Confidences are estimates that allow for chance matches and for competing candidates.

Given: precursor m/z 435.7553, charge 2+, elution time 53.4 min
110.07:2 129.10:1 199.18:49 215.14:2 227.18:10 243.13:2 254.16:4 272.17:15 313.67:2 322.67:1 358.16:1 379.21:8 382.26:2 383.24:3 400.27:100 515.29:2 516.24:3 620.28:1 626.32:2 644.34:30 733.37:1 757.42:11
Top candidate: LIEDPRK (0.98)
Modifications: none
Calculated mass: 869.4971 Da
Precursor mass error: -1.2 ppm
Explained intensity: 91%
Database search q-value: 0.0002
From protein: Dihydrolipoyllysine-residue succinyltransferase component of 2-oxoglutarate dehydrogenase complex, mitochondrial (KGD2, P19262)
Taxon: Saccharomyces cerevisiae
Cleavage: one end was not made by the enzyme
Matched peaks:
129.10  y1-H2O
199.18  a2
215.14  internal-IE-CO
227.18  b2
243.13  internal-IE
254.16  internal-PR
313.67  y5-H2O 2+
322.67  y5 2+
358.16  internal-IED
379.21  y6 2+
382.26  y3-H2O
383.24  y3-NH3
400.27  y3
515.29  y4
626.32  y5-H2O
644.34  y5
757.42  y6

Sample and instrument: Derived from Saccharomyces cerevisiae. Recorded for this sample: material: mitochondria. The proteins were cleaved with trypsin. Instrument | Orbitrap Exploris 480.